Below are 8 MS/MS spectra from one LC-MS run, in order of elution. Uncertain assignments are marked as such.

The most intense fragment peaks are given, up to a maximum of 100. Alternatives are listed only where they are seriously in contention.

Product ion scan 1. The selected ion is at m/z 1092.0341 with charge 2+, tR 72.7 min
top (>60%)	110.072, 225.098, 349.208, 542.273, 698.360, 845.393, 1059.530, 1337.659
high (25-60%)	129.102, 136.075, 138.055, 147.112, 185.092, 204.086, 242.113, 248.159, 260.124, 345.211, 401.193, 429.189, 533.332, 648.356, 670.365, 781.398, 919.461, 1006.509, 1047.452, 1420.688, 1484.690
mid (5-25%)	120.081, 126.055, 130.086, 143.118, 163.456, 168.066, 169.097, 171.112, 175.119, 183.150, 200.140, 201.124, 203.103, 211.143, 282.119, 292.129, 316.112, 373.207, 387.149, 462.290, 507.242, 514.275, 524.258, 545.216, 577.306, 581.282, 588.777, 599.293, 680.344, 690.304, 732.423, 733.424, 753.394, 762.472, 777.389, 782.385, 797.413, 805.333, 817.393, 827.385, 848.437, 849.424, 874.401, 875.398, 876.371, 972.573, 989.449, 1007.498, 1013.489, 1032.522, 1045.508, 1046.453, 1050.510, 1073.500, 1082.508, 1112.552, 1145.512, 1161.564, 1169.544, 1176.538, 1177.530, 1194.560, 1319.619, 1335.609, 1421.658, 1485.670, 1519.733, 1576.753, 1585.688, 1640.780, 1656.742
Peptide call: HSGFLGVM(ox)PAYSAAEDALTTK via the M+1 peak (0.99)
Elemental formula: C96H148N24O32S
Annotated peaks:
| m/z | ion |
|---|---|
| 110.072 | imm. H |
| 120.081 | imm. F |
| 129.102 | y1-H2O |
| 130.086 | y1-NH3 |
| 136.075 | imm. Y |
| 143.118 | internal-LG-CO |
| 147.112 | y1 |
| 169.097 | internal-PA |
| 171.112 | internal-LG |
| 185.092 | internal-TT-H2O |
| 203.103 | internal-TT |
| 225.098 | b2 |
| 248.159 | y2 |
| 282.119 | b3 |
| 292.129 | internal-SGF |
| 316.112 | internal-AED |
| 349.208 | y3 |
| 387.149 | internal-AAED |
| 401.193 | a4 |
| 429.189 | b4 |
| 462.290 | y4 |
| 507.242 | b10++ |
| 514.275 | a5 |
| 524.258 | b5-H2O |
| 533.332 | y5 |
| 542.273 | b5 |
| 581.282 | b6-H2O |
| 588.777 | b11++ |
| 599.293 | b6 |
| 648.356 | y6 |
| 670.365 | a7 |
| 680.344 | b7-H2O |
| 698.360 | b7 |
| 777.389 | y7 |
| 781.398 | b8-CH4SO |
| 827.385 | b8-H2O |
| 845.393 | b8 |
| 848.437 | y8 |
| 919.461 | y9 |
| 1006.509 | y10 |
| 1013.489 | b10 |
| 1059.530 | prec-CH4SO++ |
| 1082.508 | prec-H2O++ |
| 1112.552 | b11-CH4SO |
| 1176.538 | b11 |
| 1337.659 | y13 |
| 1420.688 | y14-CH4SO |
| 1484.690 | y14 |
| 1640.780 | y16 |

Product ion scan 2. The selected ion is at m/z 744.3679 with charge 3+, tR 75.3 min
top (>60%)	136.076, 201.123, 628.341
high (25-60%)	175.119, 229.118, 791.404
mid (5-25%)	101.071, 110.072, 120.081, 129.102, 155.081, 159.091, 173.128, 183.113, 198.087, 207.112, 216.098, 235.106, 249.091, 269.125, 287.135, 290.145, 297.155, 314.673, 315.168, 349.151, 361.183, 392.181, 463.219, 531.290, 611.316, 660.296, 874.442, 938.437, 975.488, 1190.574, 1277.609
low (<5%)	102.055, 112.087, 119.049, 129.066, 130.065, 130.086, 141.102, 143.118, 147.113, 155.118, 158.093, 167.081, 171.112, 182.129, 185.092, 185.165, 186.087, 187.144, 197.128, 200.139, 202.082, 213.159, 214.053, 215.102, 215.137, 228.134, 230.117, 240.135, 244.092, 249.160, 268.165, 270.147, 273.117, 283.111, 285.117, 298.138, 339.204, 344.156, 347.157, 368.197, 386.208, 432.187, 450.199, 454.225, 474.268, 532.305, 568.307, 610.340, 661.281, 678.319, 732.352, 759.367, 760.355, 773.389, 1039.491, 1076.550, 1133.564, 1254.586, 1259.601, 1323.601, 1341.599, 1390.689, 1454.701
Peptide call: DLFANNVLSGGTTM(ox)YPGIADR via the M+3 peak (0.40) / DLFANN(deam)VLSGGTTM(ox)YPGIADR via the M+2 peak (0.30) / DLFAN(deam)NVLSGGTTM(ox)YPGIADR via the M+2 peak (0.25)
Deamidation and a 13C precursor both add about 1 Da.
Annotated peaks (first sequence):
| m/z | ion |
|---|---|
| 112.087 | imm. R-NH3 |
| 120.081 | imm. F |
| 136.076 | imm. Y |
| 143.118 | internal-GI-CO |
| 155.081 | internal-PG |
| 158.093 | y1-NH3 |
| 171.112 | internal-GI |
| 175.119 | y1 |
| 185.165 | internal-VL-CO |
| 186.087 | internal-AN |
| 198.087 | internal-GGT-H2O |
| 201.123 | a2 |
| 202.082 | internal-SGG |
| 213.159 | internal-VL |
| 216.098 | internal-GGT |
| 229.118 | b2 |
| 249.091 | internal-TM(ox) |
| 268.165 | internal-PGI |
| 273.117 | y2-NH3 |
| 290.145 | y2 |
| 314.673 | y6++ |
| 315.168 | internal-LSGG |
| 339.204 | internal-PGIA |
| 344.156 | y3-NH3 |
| 361.183 | y3 |
| 474.268 | y4 |
| 531.290 | y5 |
| 610.340 | y6-H2O |
| 611.316 | y6-NH3 |
| 628.341 | y6 |
| 773.389 | y7-H2O |
| 791.404 | y7 |
| 874.442 | y8-CH4SO |
| 938.437 | y8 |
| 975.488 | y9-CH4SO |
| 1039.491 | y9 |
| 1133.564 | y11-CH4SO |
| 1190.574 | y12-CH4SO |
| 1254.586 | y12 |
| 1277.609 | y13-CH4SO |
| 1323.601 | y13-H2O |
| 1341.599 | y13 |
| 1390.689 | y14-CH4SO |
| 1454.701 | y14 |

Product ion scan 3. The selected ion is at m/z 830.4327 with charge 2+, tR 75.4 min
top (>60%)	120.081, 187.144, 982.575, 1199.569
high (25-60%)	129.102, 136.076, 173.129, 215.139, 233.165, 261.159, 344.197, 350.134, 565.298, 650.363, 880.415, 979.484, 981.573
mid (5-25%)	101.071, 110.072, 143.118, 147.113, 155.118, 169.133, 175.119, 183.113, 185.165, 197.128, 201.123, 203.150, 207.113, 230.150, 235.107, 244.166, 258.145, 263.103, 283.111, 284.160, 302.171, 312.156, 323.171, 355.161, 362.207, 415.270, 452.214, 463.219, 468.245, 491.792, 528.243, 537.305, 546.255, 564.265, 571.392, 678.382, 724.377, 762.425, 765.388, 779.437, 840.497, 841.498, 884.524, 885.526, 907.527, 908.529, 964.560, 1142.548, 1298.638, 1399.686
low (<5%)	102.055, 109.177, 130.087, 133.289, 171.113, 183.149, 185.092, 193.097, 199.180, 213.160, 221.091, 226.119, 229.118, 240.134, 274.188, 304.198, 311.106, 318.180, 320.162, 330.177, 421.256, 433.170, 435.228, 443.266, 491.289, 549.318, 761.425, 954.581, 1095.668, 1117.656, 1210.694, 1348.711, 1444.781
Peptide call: FLTVGYVDDTQFVR (0.70) / FITVGYVDDTQFVR (0.20)
The I/L forms fit the peaks equally well.
Annotated peaks (first sequence):
| m/z | ion |
|---|---|
| 101.071 | imm. Q |
| 120.081 | imm. F |
| 136.076 | imm. Y |
| 175.119 | y1 |
| 233.165 | a2 |
| 240.134 | internal-TVG-H2O |
| 258.145 | internal-TVG |
| 261.159 | b2 |
| 274.188 | y2 |
| 320.162 | internal-VGY |
| 344.197 | b3-H2O |
| 362.207 | b3 |
| 421.256 | y3 |
| 443.266 | b4-H2O |
| 549.318 | y4 |
| 650.363 | y5 |
| 762.425 | b7-H2O |
| 765.388 | y6 |
| 880.415 | y7 |
| 979.484 | y8 |
| 1142.548 | y9 |
| 1199.569 | y10 |
| 1298.638 | y11 |
| 1399.686 | y12 |

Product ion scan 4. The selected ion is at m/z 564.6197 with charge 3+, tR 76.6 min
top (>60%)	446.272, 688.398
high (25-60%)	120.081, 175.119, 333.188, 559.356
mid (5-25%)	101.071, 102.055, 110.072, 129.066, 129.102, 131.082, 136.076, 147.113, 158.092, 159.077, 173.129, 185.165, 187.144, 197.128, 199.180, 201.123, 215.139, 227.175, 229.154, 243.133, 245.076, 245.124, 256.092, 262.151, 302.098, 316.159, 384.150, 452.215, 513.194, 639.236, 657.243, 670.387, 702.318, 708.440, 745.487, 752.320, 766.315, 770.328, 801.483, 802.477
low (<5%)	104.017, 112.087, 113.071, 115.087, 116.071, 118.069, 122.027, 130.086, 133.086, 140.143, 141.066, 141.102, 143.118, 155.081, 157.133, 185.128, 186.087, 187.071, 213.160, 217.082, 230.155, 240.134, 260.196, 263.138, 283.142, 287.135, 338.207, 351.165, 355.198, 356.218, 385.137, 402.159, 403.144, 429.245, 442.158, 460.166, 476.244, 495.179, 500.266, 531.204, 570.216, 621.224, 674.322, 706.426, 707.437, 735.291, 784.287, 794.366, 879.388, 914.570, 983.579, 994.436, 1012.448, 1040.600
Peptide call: GAGTDEAC[+71.0371]LIEILASR via the M+2 peak (0.90)
Annotated peaks:
| m/z | ion |
|---|---|
| 101.071 | a2 |
| 102.055 | imm. E |
| 112.087 | imm. R-NH3 |
| 129.066 | b2 |
| 131.082 | internal-GT-CO |
| 141.066 | internal-GT-H2O |
| 157.133 | internal-LA-CO |
| 158.092 | a3 |
| 159.077 | internal-GT |
| 175.119 | y1 |
| 185.128 | internal-LA |
| 186.087 | b3 |
| 199.180 | internal-LI-CO |
| 215.139 | internal-IE-CO |
| 217.082 | internal-TD |
| 227.175 | internal-LI |
| 243.133 | internal-IE |
| 245.076 | internal-DE |
| 245.124 | y2-NH3 |
| 262.151 | y2 |
| 287.135 | b4 |
| 316.159 | y3-NH3 |
| 333.188 | y3 |
| 338.207 | internal-LIE-H2O |
| 356.218 | internal-LIE |
| 384.150 | b5-H2O |
| 402.159 | b5 |
| 403.144 | internal-GTDE |
| 429.245 | y4-NH3 |
| 446.272 | y4 |
| 513.194 | b6-H2O |
| 531.204 | b6 |
| 559.356 | y5 |
| 670.387 | y6-H2O |
| 688.398 | y6 |
| 801.483 | y7 |
| 914.570 | y8 |

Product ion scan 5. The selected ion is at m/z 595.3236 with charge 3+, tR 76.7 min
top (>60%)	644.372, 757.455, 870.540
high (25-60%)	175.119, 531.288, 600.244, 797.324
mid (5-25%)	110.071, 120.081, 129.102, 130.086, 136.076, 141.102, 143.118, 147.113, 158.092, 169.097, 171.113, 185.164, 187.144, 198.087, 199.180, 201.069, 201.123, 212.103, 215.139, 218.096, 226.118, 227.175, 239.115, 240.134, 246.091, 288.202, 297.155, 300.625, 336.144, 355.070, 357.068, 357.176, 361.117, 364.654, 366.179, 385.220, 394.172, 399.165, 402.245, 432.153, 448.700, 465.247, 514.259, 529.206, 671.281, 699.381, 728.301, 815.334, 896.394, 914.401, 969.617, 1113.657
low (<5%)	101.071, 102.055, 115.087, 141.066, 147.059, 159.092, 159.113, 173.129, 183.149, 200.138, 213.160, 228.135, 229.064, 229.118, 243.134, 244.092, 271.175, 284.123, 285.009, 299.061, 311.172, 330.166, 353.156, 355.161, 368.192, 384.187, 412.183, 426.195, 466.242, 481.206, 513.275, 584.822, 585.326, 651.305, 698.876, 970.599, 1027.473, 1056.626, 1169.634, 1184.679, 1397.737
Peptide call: AC[+71.0371]ADPAAGSVILLENLR (0.90)
Annotated peaks:
| m/z | ion |
|---|---|
| 102.055 | imm. E |
| 141.102 | internal-PA-CO |
| 158.092 | y1-NH3 |
| 169.097 | internal-PA |
| 175.119 | y1 |
| 185.164 | internal-VI-CO |
| 199.180 | internal-IL-CO |
| 200.138 | internal-NL-CO |
| 213.160 | internal-VI |
| 215.139 | internal-LE-CO |
| 218.096 | a2 |
| 227.175 | internal-IL |
| 228.135 | internal-NL |
| 240.134 | internal-PAA |
| 243.134 | internal-LE |
| 244.092 | internal-EN |
| 246.091 | b2 |
| 271.175 | y2-NH3 |
| 284.123 | internal-ADP |
| 288.202 | y2 |
| 297.155 | internal-PAAG |
| 355.161 | internal-ADPA |
| 357.176 | internal-LEN |
| 361.117 | internal-C[+71.0371]AD |
| 384.187 | internal-PAAGS |
| 385.220 | y3-NH3 |
| 402.245 | y3 |
| 432.153 | b4 |
| 513.275 | y4-H2O |
| 514.259 | y4-NH3 |
| 529.206 | b5 |
| 531.288 | y4 |
| 600.244 | b6 |
| 644.372 | y5 |
| 671.281 | b7 |
| 728.301 | b8 |
| 757.455 | y6 |
| 797.324 | b9-H2O |
| 815.334 | b9 |
| 870.540 | y7 |
| 896.394 | b10-H2O |
| 914.401 | b10 |
| 969.617 | y8 |
| 1113.657 | y10 |

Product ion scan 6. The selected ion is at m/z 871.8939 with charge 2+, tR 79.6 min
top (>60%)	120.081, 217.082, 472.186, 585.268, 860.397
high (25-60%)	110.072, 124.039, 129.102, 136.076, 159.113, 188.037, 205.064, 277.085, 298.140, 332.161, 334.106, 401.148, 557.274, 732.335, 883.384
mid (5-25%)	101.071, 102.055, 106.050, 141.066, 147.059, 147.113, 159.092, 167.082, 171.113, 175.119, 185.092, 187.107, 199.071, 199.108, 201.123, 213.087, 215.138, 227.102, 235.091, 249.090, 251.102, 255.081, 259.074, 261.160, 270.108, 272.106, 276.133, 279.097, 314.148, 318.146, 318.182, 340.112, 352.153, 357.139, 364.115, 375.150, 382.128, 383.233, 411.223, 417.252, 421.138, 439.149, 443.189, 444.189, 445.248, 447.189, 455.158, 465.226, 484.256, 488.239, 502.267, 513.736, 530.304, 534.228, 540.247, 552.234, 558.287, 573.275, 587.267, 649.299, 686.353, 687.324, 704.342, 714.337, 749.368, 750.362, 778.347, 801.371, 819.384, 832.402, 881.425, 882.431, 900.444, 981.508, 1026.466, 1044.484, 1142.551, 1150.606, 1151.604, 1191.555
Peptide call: C[+71.0371]PEALFQPSFLGM[+15.9949]ES (0.90)
Annotated peaks:
| m/z | ion |
|---|---|
| 101.071 | imm. Q |
| 102.055 | imm. E |
| 106.050 | y1 |
| 120.081 | imm. F |
| 147.059 | a1 |
| 217.082 | y2-H2O |
| 235.091 | y2 |
| 272.106 | b2 |
| 298.140 | internal-PEA |
| 314.148 | internal-PSF-H2O |
| 318.146 | internal-LGM[+15.9949] |
| 318.182 | internal-FLG |
| 332.161 | internal-PSF |
| 334.106 | internal-GM[+15.9949]E |
| 364.115 | y3-H2O |
| 375.150 | y4-CH4SO |
| 382.128 | y3 |
| 401.148 | b3 |
| 411.223 | internal-PEAL |
| 421.138 | y4-H2O |
| 439.149 | y4 |
| 444.189 | a4 |
| 447.189 | internal-LGM[+15.9949]E |
| 472.186 | b4 |
| 502.267 | internal-PSFLG |
| 534.228 | y5-H2O |
| 552.234 | y5 |
| 557.274 | a5 |
| 585.268 | b5 |
| 649.299 | internal-PSFLGM[+15.9949] |
| 686.353 | internal-PEALFQ |
| 704.342 | a6 |
| 732.335 | b6 |
| 819.384 | y8-CH4SO |
| 832.402 | a7 |
| 860.397 | b7 |
| 883.384 | y8 |
| 1026.466 | b9-H2O |
| 1044.484 | b9 |
| 1191.555 | b10 |

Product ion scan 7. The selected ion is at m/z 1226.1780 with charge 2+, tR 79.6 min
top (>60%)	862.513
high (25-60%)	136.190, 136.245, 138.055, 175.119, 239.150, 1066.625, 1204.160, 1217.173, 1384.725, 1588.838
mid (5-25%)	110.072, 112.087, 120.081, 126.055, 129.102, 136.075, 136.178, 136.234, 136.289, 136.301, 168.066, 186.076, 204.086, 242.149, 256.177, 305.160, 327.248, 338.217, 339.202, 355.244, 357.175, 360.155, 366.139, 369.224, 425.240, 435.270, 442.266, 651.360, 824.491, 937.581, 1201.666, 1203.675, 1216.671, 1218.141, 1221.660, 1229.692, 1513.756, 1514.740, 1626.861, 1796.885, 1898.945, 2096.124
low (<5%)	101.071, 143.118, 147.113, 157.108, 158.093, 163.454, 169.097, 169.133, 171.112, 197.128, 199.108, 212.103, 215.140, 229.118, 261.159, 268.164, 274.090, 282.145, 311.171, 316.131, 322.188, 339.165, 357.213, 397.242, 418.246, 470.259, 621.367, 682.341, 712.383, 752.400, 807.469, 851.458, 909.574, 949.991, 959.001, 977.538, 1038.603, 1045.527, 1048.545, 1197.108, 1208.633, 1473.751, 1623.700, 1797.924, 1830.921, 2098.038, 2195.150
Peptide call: VRVPTTGIIEYPFDLQSVIFR via the M+1 peak (0.99)
Elemental formula: C115H180N28O31
Annotated peaks:
| m/z | ion |
|---|---|
| 101.071 | imm. Q |
| 112.087 | imm. R-NH3 |
| 120.081 | imm. F |
| 136.075 | imm. Y |
| 143.118 | internal-GI-CO |
| 157.108 | y1-H2O |
| 158.093 | y1-NH3 |
| 169.133 | internal-VP-CO |
| 171.112 | internal-GI |
| 175.119 | y1 |
| 197.128 | internal-VP |
| 199.108 | internal-PT |
| 229.118 | internal-DL |
| 239.150 | b2-NH3 |
| 242.149 | internal-LQ |
| 256.177 | b2 |
| 261.159 | internal-IF |
| 305.160 | y2-NH3 |
| 322.188 | y2 |
| 327.248 | a3 |
| 338.217 | b3-NH3 |
| 355.244 | b3 |
| 357.175 | internal-DLQ |
| 360.155 | internal-PFD |
| 418.246 | y3-NH3 |
| 435.270 | y3 |
| 470.259 | internal-PTTGI |
| 621.367 | y5 |
| 807.469 | b8-NH3 |
| 824.491 | b8 |
| 851.458 | b15++ |
| 862.513 | y7 |
| 937.581 | b9 |
| 949.991 | b17-H2O++ |
| 959.001 | b17++ |
| 977.538 | y8 |
| 1048.545 | y18++ |
| 1066.625 | b10 |
| 1203.675 | y10-H2O |
| 1216.671 | prec-H2O++ |
| 1217.173 | prec-NH3++ |
| 1221.660 | y10 |
| 1229.692 | b11 |
| 1384.725 | y11 |
| 1513.756 | y12 |
| 1588.838 | b14 |
| 1626.861 | y13 |
| 2096.124 | y18 |
| 2195.150 | y19 |

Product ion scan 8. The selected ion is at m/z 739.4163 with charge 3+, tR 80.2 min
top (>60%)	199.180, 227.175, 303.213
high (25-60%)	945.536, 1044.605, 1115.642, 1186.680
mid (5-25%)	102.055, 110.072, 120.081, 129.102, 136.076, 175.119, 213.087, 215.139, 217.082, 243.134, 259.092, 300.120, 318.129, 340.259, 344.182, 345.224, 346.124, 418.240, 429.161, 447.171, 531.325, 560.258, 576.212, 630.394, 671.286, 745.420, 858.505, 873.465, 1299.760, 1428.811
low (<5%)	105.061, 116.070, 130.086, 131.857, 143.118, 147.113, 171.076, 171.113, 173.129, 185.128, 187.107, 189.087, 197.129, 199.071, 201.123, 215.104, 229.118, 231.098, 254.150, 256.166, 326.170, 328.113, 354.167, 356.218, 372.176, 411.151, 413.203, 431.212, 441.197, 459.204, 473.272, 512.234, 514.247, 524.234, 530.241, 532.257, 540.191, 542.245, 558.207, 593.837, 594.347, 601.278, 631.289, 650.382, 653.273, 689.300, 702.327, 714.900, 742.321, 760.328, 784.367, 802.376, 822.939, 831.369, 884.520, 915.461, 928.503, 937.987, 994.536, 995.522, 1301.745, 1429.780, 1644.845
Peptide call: LLLETSEEIAAVSLDVLDKR via the M+2 peak (0.99)
Elemental formula: C97H168N24O34
Annotated peaks:
| m/z | ion |
|---|---|
| 102.055 | imm. E |
| 143.118 | internal-AV-CO |
| 171.076 | internal-TS-H2O |
| 171.113 | internal-AV |
| 173.129 | internal-SL-CO |
| 175.119 | y1 |
| 185.128 | internal-IA |
| 187.107 | internal-VS |
| 189.087 | internal-TS |
| 199.071 | internal-SE-H2O |
| 199.180 | a2 |
| 201.123 | internal-SL |
| 213.087 | internal-ET-H2O |
| 215.104 | internal-DV |
| 215.139 | internal-LE-CO |
| 217.082 | internal-SE |
| 227.175 | b2 |
| 229.118 | internal-LD |
| 231.098 | internal-ET |
| 243.134 | internal-LE |
| 256.166 | internal-IAA |
| 259.092 | internal-EE |
| 300.120 | internal-ETS-H2O |
| 303.213 | y2 |
| 318.129 | internal-ETS |
| 326.170 | internal-LET-H2O |
| 328.113 | internal-SEE-H2O |
| 340.259 | b3 |
| 344.182 | internal-LET |
| 346.124 | internal-SEE |
| 354.167 | internal-EEI-H2O |
| 356.218 | internal-LLE |
| 372.176 | internal-EEI |
| 418.240 | y3 |
| 431.212 | internal-LETS |
| 447.171 | internal-ETSE |
| 473.272 | y8++ |
| 531.325 | y4 |
| 593.837 | y11++ |
| 630.394 | y5 |
| 650.382 | y12++ |
| 714.900 | y13++ |
| 745.420 | y6 |
| 822.939 | y15++ |
| 858.505 | y7 |
| 873.465 | y16++ |
| 915.461 | b8 |
| 928.503 | y8-NH3 |
| 937.987 | y17++ |
| 945.536 | y8 |
| 994.536 | y18++ |
| 1044.605 | y9 |
| 1115.642 | y10 |
| 1186.680 | y11 |
| 1299.760 | y12 |
| 1428.811 | y13 |

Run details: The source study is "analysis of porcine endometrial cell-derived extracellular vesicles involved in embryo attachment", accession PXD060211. Species of origin: Sus scrofa domesticus. Recorded for this sample: strain: primary endometrial cells; material: extracellular vesicles from cell culture medium; medium: DMEM without fetal bovine serum. Peptides were produced with trypsin as the protease. Spectra were acquired on Q Exactive.